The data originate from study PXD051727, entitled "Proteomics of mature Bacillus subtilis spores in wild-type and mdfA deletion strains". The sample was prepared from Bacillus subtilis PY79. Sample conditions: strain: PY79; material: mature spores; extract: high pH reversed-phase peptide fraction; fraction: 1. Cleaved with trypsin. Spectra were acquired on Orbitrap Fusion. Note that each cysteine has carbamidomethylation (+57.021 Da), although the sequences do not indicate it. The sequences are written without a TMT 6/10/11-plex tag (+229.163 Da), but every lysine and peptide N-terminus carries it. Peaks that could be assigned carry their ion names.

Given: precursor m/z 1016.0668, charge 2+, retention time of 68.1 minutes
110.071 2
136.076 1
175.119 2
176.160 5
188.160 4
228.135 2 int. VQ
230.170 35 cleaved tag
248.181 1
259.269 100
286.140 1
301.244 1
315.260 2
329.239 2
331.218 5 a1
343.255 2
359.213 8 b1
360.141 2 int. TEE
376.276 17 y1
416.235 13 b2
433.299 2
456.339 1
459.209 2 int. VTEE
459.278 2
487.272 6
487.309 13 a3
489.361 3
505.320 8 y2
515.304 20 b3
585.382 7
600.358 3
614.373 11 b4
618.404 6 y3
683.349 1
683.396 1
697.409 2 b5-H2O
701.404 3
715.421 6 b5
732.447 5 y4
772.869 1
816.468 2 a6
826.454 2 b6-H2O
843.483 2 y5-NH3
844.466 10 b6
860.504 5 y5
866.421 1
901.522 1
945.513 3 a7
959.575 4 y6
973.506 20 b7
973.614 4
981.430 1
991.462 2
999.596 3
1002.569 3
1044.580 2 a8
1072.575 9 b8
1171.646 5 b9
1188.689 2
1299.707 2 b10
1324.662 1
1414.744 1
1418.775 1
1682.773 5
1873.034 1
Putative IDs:
  EGVVTEEVVQNIEK [confident]
Modified residues: only the fixed ones
Intensity explained: 55%
Bond coverage: 13 of 13
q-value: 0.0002
From protein: 2-oxoglutarate dehydrogenase E1 component (odhA, P23129)
Protein positions: 499-512
Taxon: Bacillus subtilis
Observed mass: 2030.119 Da